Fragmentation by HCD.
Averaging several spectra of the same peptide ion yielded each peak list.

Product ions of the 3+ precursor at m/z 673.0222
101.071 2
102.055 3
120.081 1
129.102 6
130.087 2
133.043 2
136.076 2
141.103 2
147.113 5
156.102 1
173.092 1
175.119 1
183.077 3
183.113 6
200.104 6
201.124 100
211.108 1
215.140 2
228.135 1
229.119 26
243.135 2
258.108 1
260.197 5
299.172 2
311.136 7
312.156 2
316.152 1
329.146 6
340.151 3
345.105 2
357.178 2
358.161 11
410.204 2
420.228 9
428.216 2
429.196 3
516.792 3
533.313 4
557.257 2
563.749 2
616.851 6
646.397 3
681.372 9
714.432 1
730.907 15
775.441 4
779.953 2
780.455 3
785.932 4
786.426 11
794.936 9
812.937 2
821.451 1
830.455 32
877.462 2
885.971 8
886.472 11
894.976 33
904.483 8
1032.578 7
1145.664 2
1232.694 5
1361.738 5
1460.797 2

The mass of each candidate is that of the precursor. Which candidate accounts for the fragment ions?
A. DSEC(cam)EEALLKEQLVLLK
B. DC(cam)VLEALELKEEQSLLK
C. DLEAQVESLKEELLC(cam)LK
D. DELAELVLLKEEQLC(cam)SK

Answer C: DLEAQVESLKEELLC(cam)LK.

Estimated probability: 0.99
Labelled peaks: 101.071 immonium Q, 102.055 immonium E, 129.102 y1-H2O, 130.087 y1-NH3, 133.043 immonium C(cam), 147.113 y1, 200.104 internal AQ, 201.124 a2, 211.108 b2-H2O, 215.140 internal LE-CO, 228.135 internal QV, 229.119 b2, 243.135 internal LE, 260.197 y2, 299.172 internal AQV, 311.136 internal EAQ-H2O, 316.152 internal VES, 329.146 internal EAQ, 340.151 b3-H2O, 357.178 internal QVE, 358.161 b3, 420.228 y3, 428.216 internal EAQV, 429.196 b4, 516.792 y8(2+), 533.313 y4, 557.257 b5, 616.851 y10(2+), 646.397 y5, 681.372 y11(2+), 730.907 y12(2+), 775.441 y6, 785.932 y13-H2O(2+), 786.426 y13-NH3(2+), 794.936 y13(2+), 821.451 y14-H2O(2+), 830.455 y14(2+), 885.971 y15-H2O(2+), 886.472 y7-H2O, 894.976 y15(2+), 904.483 y7, 1032.578 y8, 1145.664 y9, 1232.694 y10, 1361.738 y11, 1460.797 y12